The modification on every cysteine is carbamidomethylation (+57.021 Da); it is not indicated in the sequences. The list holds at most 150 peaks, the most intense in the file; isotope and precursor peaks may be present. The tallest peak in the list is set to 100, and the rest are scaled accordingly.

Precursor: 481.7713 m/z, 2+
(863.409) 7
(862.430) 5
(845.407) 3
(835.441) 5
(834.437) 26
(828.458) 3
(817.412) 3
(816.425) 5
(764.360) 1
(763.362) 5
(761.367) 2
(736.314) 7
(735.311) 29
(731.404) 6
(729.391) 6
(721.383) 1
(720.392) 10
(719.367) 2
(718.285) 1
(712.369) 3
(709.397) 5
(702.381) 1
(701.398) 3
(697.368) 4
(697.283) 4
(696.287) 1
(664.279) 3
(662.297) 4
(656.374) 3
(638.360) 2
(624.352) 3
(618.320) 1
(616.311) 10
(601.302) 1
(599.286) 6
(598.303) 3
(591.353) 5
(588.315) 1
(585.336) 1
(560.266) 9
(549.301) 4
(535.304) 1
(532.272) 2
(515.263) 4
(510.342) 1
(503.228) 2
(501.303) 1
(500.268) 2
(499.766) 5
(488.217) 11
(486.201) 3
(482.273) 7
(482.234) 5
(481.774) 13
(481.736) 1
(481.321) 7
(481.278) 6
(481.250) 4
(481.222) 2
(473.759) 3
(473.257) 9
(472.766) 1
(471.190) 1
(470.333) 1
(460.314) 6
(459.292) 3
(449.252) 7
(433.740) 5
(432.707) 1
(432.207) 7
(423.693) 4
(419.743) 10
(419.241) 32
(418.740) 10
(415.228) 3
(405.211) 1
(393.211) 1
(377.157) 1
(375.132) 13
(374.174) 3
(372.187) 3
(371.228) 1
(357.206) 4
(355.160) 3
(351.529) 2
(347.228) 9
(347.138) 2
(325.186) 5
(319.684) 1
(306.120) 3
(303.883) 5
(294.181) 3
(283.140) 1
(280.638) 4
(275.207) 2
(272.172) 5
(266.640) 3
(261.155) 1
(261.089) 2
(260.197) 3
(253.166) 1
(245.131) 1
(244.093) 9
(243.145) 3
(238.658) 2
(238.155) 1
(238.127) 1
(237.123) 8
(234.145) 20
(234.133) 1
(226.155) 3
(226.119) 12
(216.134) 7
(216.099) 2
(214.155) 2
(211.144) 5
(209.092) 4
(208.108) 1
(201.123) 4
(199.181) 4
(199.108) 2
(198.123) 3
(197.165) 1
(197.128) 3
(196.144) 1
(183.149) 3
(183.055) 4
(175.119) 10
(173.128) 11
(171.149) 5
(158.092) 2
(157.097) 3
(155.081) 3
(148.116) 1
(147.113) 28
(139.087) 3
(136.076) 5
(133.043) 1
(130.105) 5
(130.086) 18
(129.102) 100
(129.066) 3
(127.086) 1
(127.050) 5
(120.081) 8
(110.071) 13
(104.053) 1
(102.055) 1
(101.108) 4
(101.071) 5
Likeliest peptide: KNEMLLSK
Confidence: 99%
Elemental formula: C41H75N11O13S | Calculated mass: 961.5267 Da | Mass error: +1.4 ppm | From protein: Coiled-coil domain-containing protein 93 (CCDC93, Q567U6) | Organism: Homo sapiens
Annotation: 129.102 y1-H2O, 147.113 y1, 834.437 y7, 234.145 y2, 130.086 y1-NH3, 481.774 precursor++, 375.132 internal-NEM, 226.119 b2-NH3, 488.217 internal-NEML, 616.311 b5, 720.392 y6, 347.228 y3, 473.257 precursor-NH3++, 216.134 y2-H2O, 482.273 precursor++ iso1, 460.314 y4, 729.391 b6, 599.286 b5-NH3, 130.105 y1-H2O iso1, 835.441 y7 iso1, 591.353 y5, 816.425 b7, 101.108 a1, 473.759 precursor-NH3++ iso1, 243.145 b2, 817.412 y7-NH3, 355.160 b3-NH3, 486.201 b4-NH3, 712.369 b6-NH3, 374.174 internal-EML, 372.187 b3, 701.398 a6, 598.303 b5-H2O, 503.228 b4, 588.315 a5, 104.053 imm M, 102.055 imm E, 702.381 y6-H2O, 472.766 precursor-H2O++, 148.116 y1 iso1

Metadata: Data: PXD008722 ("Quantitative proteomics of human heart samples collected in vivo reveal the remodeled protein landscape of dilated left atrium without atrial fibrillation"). Taxon: Homo sapiens. Sample conditions: material: right atrium biopsy; clinical group: mitral valve regurgitation; fraction: 1. Digestion: trypsin. Spectra were acquired by HCD fragmentation; the instrument was Q Exactive.